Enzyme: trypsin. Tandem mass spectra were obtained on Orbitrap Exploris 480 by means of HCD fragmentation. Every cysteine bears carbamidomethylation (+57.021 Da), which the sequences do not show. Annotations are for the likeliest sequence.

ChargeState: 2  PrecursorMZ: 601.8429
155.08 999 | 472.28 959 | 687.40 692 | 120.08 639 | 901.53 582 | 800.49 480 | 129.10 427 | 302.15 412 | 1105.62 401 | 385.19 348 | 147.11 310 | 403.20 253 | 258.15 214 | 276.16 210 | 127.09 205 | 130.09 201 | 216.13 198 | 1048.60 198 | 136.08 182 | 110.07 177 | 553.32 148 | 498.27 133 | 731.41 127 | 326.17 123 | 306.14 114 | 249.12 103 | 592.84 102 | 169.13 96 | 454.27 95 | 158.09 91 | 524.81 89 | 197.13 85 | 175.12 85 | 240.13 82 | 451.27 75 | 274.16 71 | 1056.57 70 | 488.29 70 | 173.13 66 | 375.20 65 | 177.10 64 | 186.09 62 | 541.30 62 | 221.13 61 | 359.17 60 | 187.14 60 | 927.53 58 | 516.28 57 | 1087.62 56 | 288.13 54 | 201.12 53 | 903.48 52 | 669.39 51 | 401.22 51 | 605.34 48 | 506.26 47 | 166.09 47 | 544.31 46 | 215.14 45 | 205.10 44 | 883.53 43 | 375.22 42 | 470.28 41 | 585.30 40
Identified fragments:
- 147.11: y1
- 276.16: y2
- 375.22: y3
- 472.28: y4
- 687.40: y6
- 800.49: y7
- 901.53: y8
- 451.27: y8(2+)
- 1048.60: y9
- 524.81: y9(2+)
- 1105.62: y10
- 553.32: y10(2+)
- 155.08: b2
- 302.15: b3
- 403.20: b4
- 516.28: b5
- 731.41: b7
- 927.53: b9
- 1056.57: b10
- 129.10: y1-18
- 130.09: y1-17
- 258.15: y2-18
- 454.27: y4-18
- 669.39: y6-18
- 883.53: y8-18
- 1087.62: y10-18
- 544.31: y10-18(2+)
- 385.19: b4-18
- 498.27: b5-18
- 585.30: b6-18
- 127.09: a2
- 274.16: a3
- 375.20: a4
- 488.29: a5
- 592.84: precursor-18(2+)
- 169.13: internal PV-28
- 173.13: internal IS-28
- 177.10: internal GF-28
- 187.14: internal TI-28
- 197.13: internal PV
- 201.12: internal IS
- 205.10: internal GF
- 215.14: internal TI
- 216.13: internal SK
- 221.13: internal FT-28
- 249.12: internal FT
- 288.13: internal GFT-18
- 306.14: internal GFT
- 326.17: internal PVE
- 120.08: imm F
Sequence: PGFTISKPVEK (confidence 99%)
Modified residues: none; Formula: C56H91N13O16; Theoretical neutral mass: 1201.6707 Da; Precursor error: +0.5 ppm; Bonds covered: 9 of 10; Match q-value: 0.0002; Measured neutral mass: 1201.671 Da; Specificity: one end was not made by the enzyme; Order taken from the database: S6-K7